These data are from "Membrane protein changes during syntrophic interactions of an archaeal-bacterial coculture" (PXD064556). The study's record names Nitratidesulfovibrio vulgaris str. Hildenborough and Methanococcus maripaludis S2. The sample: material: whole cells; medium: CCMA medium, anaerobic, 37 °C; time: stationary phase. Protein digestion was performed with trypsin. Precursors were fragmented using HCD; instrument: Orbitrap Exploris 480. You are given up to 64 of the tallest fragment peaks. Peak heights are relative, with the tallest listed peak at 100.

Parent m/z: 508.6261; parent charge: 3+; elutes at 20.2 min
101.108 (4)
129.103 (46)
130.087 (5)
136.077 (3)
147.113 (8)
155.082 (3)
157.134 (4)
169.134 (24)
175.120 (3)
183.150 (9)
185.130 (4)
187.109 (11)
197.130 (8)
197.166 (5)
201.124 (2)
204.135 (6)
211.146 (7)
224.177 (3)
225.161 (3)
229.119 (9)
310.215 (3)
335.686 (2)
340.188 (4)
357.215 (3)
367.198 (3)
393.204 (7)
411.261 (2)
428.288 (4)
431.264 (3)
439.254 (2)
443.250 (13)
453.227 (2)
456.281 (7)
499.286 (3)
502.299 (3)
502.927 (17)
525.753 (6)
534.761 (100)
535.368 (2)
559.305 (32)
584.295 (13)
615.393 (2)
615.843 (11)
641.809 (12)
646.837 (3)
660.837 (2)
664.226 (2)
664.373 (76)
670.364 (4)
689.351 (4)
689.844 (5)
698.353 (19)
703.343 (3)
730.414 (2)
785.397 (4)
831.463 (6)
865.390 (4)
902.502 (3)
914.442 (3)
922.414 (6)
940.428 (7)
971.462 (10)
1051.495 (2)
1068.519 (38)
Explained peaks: y1 (175.120) | y8^2 (453.227) | y10^2 (559.305) | y11^2 (615.843) | y12^2 (664.373) | y12^3 (443.250) | b2 (197.130) | a2 (169.134) | VPI internal (310.215)
Candidates:
#1 PVPIVIESTGRAER (90%)
Chemical formula: C66H114N20O21; Cleavages seen: 5 of 13; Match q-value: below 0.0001; Protein match: ATP-dependent Clp protease proteolytic subunit (clpP, Q72CE8); Residues: 2-15; Taxon: Nitratidesulfovibrio vulgaris; Measured neutral mass: 1522.856 Da; Residues the ladder does not order: P1-V2, V5-I6, E7-E13
Looks chimeric with: KLDVPGEDRFYGK [z=3] - y1 (147.113) | y2 (204.135) | b3 (357.215) | y3 (367.198) | b4 (456.281) | y6 (785.397) | y7 (914.442) | y8 (971.462) | y9 (1068.519)